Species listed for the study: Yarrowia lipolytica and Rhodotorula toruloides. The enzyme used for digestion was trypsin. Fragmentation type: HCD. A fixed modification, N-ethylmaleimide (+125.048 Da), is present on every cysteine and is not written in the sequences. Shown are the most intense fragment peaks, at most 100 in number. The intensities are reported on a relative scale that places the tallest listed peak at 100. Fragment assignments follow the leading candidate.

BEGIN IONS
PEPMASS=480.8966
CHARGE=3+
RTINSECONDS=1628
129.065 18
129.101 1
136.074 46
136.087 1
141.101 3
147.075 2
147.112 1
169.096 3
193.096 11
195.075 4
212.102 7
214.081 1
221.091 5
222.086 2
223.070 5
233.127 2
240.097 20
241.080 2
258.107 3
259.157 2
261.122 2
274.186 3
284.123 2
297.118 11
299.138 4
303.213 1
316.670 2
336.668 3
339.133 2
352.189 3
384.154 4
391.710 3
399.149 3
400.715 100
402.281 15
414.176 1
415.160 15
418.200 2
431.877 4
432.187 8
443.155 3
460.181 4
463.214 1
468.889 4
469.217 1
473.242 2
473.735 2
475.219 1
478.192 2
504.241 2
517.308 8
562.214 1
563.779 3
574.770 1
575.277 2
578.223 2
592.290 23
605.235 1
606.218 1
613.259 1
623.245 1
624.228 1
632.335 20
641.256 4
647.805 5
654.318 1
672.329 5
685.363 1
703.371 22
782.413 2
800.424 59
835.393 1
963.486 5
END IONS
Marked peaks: 147.112 = y1, 303.213 = y2, 402.281 = y3, 517.308 = y4, 259.157 = y4++, 632.335 = y5, 316.670 = y5++, 703.371 = y6, 352.189 = y6++, 800.424 = y7, 400.715 = y7++, 963.486 = y8, 563.779 = y9++, 592.290 = y10++, 258.107 = b2, 478.192 = b4, 641.256 = b5, 129.101 = y1-H2O, 685.363 = y6-H2O, 782.413 = y7-H2O, 391.710 = y7-H2O++, 473.242 = y8-H2O++, 473.735 = y8-NH3++, 647.805 = y11-NH3++, 240.097 = b2-H2O, 241.080 = b2-NH3, 297.118 = b3-H2O, 460.181 = b4-H2O, 623.245 = b5-H2O, 624.228 = b5-NH3, 613.259 = a5, 475.219 = p-NH3+++, 141.101 = int. PA-CO, 169.096 = int. PA, 193.096 = int. GY-CO, 221.091 = int. GY, 233.127 = int. YP-CO, 261.122 = int. YP, 284.123 = int. PAD, 384.154 = int. GYY, 399.149 = int. PADD, 654.318 = int. PADDVR, 136.074 = imm(Y)
Best candidate: EQGYYPADDVRK
Certainty: 0.99
Next best: none
Modifications: none
Calculated mass: 1439.6681 Da
Order not shown by the fragments: E1-Q2